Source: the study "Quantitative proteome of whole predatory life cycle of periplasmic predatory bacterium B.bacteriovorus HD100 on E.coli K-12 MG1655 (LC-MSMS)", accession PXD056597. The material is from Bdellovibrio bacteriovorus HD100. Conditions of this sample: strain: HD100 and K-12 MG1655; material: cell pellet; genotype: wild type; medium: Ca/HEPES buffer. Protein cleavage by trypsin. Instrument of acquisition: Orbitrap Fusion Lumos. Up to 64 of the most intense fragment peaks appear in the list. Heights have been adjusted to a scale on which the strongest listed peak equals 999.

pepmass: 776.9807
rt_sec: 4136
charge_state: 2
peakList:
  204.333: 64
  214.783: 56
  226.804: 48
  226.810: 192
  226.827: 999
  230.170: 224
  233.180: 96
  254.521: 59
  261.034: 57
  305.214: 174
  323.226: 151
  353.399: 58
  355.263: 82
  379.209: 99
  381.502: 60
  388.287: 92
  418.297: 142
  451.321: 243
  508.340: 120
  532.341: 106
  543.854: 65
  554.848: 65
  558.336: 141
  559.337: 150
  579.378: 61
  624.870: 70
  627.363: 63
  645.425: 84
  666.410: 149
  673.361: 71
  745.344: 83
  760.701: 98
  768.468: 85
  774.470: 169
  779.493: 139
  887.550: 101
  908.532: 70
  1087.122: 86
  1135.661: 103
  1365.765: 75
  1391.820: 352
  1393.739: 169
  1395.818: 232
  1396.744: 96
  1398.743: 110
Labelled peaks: y1 451.32 | intact tag 305.21 | b4 774.47 | y7-H2O++ 559.34 | y3 666.41 | b1 418.30 | y4 779.49 | b2 532.34 | y7 1135.66 | b5 887.55 | precursor-NH3++ 768.47 | b3 645.43 | y5 908.53 | y2 579.38
Rank 1: (+304.21)-LNLELSQK(+304.21) (prob. 0.80) / (+304.21)-INLELSQK(+304.21) (prob. 0.20)
Precursor neutral mass: 1551.947 Da